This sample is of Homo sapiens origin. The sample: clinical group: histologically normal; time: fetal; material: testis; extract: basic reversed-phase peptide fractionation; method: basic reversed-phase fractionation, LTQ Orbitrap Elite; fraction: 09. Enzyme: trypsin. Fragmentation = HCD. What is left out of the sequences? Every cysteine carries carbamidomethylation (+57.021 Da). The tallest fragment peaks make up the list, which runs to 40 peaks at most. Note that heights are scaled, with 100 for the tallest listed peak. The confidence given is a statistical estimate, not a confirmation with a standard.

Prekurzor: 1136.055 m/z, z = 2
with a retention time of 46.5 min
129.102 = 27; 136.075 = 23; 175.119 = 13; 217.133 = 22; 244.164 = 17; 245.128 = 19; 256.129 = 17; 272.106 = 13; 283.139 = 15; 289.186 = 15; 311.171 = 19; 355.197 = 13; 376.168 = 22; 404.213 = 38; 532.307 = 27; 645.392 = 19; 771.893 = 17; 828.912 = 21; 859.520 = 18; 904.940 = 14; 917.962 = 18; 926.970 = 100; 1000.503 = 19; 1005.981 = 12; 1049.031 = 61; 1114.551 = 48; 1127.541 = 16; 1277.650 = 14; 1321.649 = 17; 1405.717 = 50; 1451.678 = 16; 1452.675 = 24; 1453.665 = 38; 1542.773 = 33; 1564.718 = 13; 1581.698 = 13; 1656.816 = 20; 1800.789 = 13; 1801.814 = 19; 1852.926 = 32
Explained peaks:
- y1-H2O, 129.102
- int(PF-CO), 217.133
- int(PF), 245.128
- b2, 272.106
- y3, 289.186
- int(PVN), 311.171
- y4, 404.213
- y5, 532.307
- y6, 645.392
- y15++, 771.893
- y16++, 828.912
- y8, 859.520
- y18-H2O++, 917.962
- y18++, 926.970
- y19++, 1000.503
- y20++, 1049.031
- parent-NH3++, 1127.541
- y12, 1277.650
- y14, 1405.717
- y15, 1542.773
- y16, 1656.816
- y18, 1852.926
Proposed peptide: (carb)-MPFPVNHGASSEDTLLKDAAK
Confidence: confident, 99%
Mods: carbamylation on the N-terminus
Chemical formula: C98H155N27O33S
Explained intensity: 64%
Backbone bonds with an ion: 12 of 20
Order not fixed by the main ion series: P4-V5, G8-A9, S10-D13, T14-L15, A19-K21